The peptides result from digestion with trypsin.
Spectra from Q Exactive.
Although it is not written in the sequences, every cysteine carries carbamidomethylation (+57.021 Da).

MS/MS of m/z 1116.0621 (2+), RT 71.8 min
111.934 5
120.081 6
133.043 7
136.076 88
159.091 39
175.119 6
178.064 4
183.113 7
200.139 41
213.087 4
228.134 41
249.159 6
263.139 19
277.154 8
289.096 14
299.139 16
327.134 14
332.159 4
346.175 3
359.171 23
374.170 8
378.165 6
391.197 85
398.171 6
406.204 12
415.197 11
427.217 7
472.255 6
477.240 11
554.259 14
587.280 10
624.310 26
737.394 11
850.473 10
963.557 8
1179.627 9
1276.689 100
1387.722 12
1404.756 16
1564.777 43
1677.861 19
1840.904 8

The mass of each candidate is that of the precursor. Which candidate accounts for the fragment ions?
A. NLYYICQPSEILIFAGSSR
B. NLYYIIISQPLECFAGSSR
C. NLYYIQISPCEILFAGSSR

A.

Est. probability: 99%
Fragment ions: 1276.69 y12, 136.08 imm. Y, 391.20 b3, 1564.78 y14, 200.14 a2, 228.13 b2, 624.31 y6, 1677.86 y15, 1404.76 y13, 299.14 internal YY-CO, 554.26 b4, 327.13 internal YY, 289.10 internal CQ, 406.20 y4, 1387.72 y13-NH3, 737.39 y7, 477.24 y5, 850.47 y8, 1179.63 y11, 963.56 y9, 374.17 b3-NH3, 277.15 internal LY, 133.04 imm. C(cam), 427.22 internal PSEI, 175.12 y1, 120.08 imm. F, 249.16 internal LY-CO, 332.16 y3-NH3